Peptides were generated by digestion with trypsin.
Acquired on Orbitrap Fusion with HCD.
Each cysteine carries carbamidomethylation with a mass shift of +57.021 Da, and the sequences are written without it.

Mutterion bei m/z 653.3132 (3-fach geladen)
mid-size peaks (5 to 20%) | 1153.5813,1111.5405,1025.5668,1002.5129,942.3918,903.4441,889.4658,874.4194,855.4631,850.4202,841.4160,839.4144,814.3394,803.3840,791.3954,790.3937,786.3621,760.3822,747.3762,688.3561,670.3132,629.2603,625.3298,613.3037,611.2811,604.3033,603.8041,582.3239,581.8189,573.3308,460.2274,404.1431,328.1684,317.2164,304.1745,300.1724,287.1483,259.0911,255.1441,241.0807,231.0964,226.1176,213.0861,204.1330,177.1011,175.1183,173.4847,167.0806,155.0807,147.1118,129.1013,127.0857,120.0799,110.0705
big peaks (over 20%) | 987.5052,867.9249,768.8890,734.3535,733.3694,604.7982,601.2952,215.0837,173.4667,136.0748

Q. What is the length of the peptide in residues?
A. The peptide is 18 residues long.

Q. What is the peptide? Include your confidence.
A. EEYASESHGITTAQHLGK (99%)

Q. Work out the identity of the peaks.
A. 136.07 -> imm(Y); 768.89 -> y15 2+; 733.37 -> y14 2+; 231.10 -> a2; 110.07 -> imm(H); 129.10 -> y1-H2O; 404.14 -> b3-H2O; 850.42 -> y16 2+; 259.09 -> b2; 1025.57 -> y10; 147.11 -> y1; 241.08 -> b2-H2O; 204.13 -> y2; 625.33 -> y12 2+; 855.46 -> y8; 582.32 -> y11 2+ isotope; 841.42 -> y16-H2O 2+; 581.82 -> y11 2+; 317.22 -> y3

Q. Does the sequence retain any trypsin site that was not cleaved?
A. No site was missed.

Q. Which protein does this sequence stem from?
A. NAD(P)H dehydrogenase [quinone] 1 (H4Q32_001052, A0ABQ8MHA7), residues 277 to 294; it is shared, with other genes numbering 1.

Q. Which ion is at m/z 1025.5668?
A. m/z 1025.5668 represents y10, namely the last 10 residues (GITTAQHLGK), charge 1+.